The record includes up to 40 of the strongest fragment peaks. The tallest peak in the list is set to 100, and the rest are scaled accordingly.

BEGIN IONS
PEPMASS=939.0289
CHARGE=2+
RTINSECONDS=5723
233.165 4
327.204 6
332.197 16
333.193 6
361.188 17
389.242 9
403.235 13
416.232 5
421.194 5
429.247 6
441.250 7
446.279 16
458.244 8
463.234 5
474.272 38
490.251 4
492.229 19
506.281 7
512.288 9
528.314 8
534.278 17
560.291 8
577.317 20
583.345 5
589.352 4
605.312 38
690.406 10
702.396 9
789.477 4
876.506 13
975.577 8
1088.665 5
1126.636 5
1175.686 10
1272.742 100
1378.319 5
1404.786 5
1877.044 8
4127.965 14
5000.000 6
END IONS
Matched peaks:
- a2, 233.165
- b3, 332.197
- int. FAAA, 361.188
- y3, 389.242
- b4, 403.235
- a5, 446.279
- b5, 474.272
- a6, 577.317
- int. PSLVSV, 583.345
- y5, 589.352
- b6, 605.312
- y6, 690.406
- y13++, 702.396
- y7, 789.477
- y8, 876.506
- y9, 975.577
- y10, 1088.665
- y11, 1175.686
- y12, 1272.742
- prec, 1877.044
ID: IFAAAMPSLVSVTSLLEK
ID confidence: 0.99
Modifications: none | Elemental formula: C86H145N19O25S | Calculated mass: 1876.0380 Da | Explained intensity: 69% | Backbone bonds with an ion: 12 of 17 | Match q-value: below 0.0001 | Order not shown by the fragments: I1-A3, S14-L15, L16-K18

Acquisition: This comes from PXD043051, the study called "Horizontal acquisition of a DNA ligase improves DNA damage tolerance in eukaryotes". Sample source (organism): Adineta vaga. Peptides were produced with trypsin as the protease. Data acquired on timsTOF Pro.